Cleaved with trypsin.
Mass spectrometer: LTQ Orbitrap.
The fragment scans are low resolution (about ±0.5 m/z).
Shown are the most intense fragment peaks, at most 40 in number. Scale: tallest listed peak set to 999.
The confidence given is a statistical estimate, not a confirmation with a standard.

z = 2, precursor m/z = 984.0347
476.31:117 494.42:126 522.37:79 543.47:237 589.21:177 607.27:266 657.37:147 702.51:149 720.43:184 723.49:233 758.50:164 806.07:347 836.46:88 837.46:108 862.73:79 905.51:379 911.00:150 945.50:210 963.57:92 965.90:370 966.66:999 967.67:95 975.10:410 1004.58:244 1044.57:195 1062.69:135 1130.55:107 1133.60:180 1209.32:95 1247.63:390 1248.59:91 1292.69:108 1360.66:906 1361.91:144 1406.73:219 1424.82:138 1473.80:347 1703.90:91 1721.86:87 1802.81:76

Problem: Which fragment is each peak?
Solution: 543.47 y5, 657.37 y6, 758.50 y7, 905.51 y8, 1004.58 y9, 1133.60 y10, 1247.63 y11, 1360.66 y12, 1473.80 y13, 806.07 y14^2+, 862.73 y15^2+, 607.27 b5, 720.43 b6, 963.57 b8, 1062.69 b9, 1424.82 b12, 1721.86 b15, 476.31 b4-H2O, 589.21 b5-H2O, 702.51 b6-H2O, 945.50 b8-H2O, 1044.57 b9-H2O, 1292.69 b11-H2O, 1406.73 b12-H2O, 1703.90 b15-H2O, 1802.81 b16-H2O, 975.10 parent-H2O^2+, 1248.59 y11 iso1

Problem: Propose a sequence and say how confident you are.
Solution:
#1 ENLHILNEVFTNPSIVK: 99%

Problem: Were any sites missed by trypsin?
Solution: None present.

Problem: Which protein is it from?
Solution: Exosome complex exonuclease RRP6 (RRP6, Q12149), residues 272 to 288.